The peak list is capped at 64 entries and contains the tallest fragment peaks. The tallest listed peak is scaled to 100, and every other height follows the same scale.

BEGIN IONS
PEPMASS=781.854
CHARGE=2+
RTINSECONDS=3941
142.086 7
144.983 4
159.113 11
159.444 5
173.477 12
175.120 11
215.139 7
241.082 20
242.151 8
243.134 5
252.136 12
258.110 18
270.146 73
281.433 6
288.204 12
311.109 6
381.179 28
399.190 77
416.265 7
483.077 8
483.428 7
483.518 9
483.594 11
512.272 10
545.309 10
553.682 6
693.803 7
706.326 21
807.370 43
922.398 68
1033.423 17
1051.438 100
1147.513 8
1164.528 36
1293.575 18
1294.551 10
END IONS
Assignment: [Formyl]-IQELEDTC[Carboxymethyl]EQLR, 90%
Molecular formula: C63H103N17O27S
Theoretical neutral mass: 1561.6930 Da
Intensity explained: 83%
Observed mass: 1561.693 Da
Residues whose order the peaks leave open: none
Fragment assignments:
142.086 → b_1
175.120 → y_1
215.139 → int(EL-CO)
242.151 → a_2
243.134 → int(EL)
252.136 → b_2-H2O
258.110 → int(QE)
270.146 → b_2
288.204 → y_2
381.179 → b_3-H2O
399.190 → b_3
416.265 → y_3
512.272 → b_4
545.309 → y_4
706.326 → y_5
807.370 → y_6
922.398 → y_7
1033.423 → y_8-H2O
1051.438 → y_8
1147.513 → y_9-NH3
1164.528 → y_9
1293.575 → y_10

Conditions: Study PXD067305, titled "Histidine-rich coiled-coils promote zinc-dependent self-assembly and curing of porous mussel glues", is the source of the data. Sample organism: Mytilus edulis. Proteins were cut into peptides with trypsin. Spectrometer: Orbitrap Fusion.